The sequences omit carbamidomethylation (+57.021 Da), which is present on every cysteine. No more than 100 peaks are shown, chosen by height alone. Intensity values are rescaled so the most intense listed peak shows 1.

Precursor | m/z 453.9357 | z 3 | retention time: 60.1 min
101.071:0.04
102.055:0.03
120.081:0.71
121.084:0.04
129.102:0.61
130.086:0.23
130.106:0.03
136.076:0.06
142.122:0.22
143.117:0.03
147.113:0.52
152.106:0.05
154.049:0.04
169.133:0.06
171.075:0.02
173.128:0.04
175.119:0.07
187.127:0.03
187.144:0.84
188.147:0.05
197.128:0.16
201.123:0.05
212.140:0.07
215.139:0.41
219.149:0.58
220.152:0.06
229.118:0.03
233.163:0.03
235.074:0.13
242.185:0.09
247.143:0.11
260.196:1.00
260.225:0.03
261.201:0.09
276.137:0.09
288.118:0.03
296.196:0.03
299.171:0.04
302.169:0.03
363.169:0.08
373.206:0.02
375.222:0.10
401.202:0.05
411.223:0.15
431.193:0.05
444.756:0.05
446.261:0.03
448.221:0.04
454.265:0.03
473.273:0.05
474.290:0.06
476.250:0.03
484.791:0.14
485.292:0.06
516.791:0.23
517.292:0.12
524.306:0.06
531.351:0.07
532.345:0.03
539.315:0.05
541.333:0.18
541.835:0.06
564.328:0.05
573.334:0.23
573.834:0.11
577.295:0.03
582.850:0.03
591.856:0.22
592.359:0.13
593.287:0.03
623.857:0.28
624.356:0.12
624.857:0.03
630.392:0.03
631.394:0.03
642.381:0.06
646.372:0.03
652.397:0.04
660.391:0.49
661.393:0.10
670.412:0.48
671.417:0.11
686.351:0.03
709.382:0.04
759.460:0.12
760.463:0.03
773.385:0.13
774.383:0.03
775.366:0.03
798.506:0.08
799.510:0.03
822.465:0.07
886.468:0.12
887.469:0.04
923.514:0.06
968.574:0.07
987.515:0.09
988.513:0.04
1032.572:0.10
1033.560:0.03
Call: ITLSM[Oxidation]KPVVDIK (secure, 99%)
Precursor mass error: +0.7 ppm
Intensity explained: 64%
Bonds covered: 10 of 11
Fragment assignments: 129.102 -> y1-H2O; 130.086 -> y1-NH3; 130.106 -> y1-H2O M+1; 147.113 -> y1; 173.128 -> internal LS-CO; 187.144 -> a2; 188.147 -> a2 M+1; 197.128 -> b2-H2O; 201.123 -> internal LS; 215.139 -> b2; 229.118 -> internal DI; 235.074 -> internal SM[Oxidation]; 242.185 -> y2-H2O; 260.196 -> y2; 261.201 -> y2 M+1; 276.137 -> internal M[Oxidation]K; 296.196 -> internal PVV; 302.169 -> internal TLS; 363.169 -> internal SM[Oxidation]K; 375.222 -> y3; 411.223 -> internal PVVD; 473.273 -> y8++; 474.290 -> y4; 476.250 -> internal LSM[Oxidation]K; 484.791 -> y9-CH4SO++; 485.292 -> y9-CH4SO++ M+1; 516.791 -> y9++; 517.292 -> y9++ M+1; 524.306 -> internal PVVDI; 541.333 -> y10-CH4SO++; 541.835 -> y10-CH4SO++ M+1; 564.328 -> y10-H2O++; 573.334 -> y10++; 573.834 -> y10++ M+1; 591.856 -> y11-CH4SO++; 592.359 -> y11-CH4SO++ M+1; 623.857 -> y11++; 624.356 -> y11++ M+1; 624.857 -> y11++ M+2; 652.397 -> y6-H2O; 670.412 -> y6; 671.417 -> y6 M+1; 798.506 -> y7; 799.510 -> y7 M+1; 968.574 -> y9-CH4SO; 1032.572 -> y9

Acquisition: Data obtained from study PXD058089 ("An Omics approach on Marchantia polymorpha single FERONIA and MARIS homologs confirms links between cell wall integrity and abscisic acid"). Organism(s): Marchantia polymorpha. Conditions of this sample: run type: fraction series; material: thallus with rhizoids; pooled conditions: Tak-1, Tak-2, Mpfer-1, Mpmri-1; extract: strong cation exchange fractionation; fraction: SCX fraction 7. The protease here was trypsin. The measurements used Q Exactive Plus as the mass spectrometer and HCD for fragmentation.